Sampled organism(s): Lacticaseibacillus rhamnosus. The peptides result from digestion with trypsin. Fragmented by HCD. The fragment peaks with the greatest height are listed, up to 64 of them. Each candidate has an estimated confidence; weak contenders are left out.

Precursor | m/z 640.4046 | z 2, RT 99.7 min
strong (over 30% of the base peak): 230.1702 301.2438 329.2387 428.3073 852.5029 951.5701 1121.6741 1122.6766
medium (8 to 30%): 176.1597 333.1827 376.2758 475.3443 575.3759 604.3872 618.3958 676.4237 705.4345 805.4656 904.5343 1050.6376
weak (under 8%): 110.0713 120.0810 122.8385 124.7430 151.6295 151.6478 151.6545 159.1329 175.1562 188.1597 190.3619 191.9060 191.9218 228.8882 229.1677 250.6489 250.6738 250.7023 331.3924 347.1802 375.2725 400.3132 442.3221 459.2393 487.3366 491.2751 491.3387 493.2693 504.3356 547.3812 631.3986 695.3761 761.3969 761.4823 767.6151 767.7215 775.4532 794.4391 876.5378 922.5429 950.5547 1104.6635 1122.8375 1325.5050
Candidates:
  (+229.16)-VVFTEVK(+229.16) - 99%
Modifications: a TMT 6/10/11-plex tag on the N-terminus and a TMT 6/10/11-plex tag on K7; Calculated monoisotopic mass: 1278.7953 Da; Error: -0.5 ppm; Cleavages seen: 6 of 6; From protein: Large ribosomal subunit protein bL33 (rpmG, A0A0E3CP03); Protein positions: 43-49; Taxon: Lacticaseibacillus rhamnosus; Observed mass: 1278.795 Da
Ion assignments: 376.2758: y1; 475.3443: y2; 604.3872: y3; 705.4345: y4; 852.5029: y5; 951.5701: y6; 329.2387: b1; 428.3073: b2; 575.3759: b3; 676.4237: b4; 805.4656: b5; 904.5343: b6; 301.2438: a1; 400.3132: a2; 547.3812: a3; 876.5378: a6; 631.3986: parent-H2O^2+; 120.0810: imm(F); 230.1702: tag ion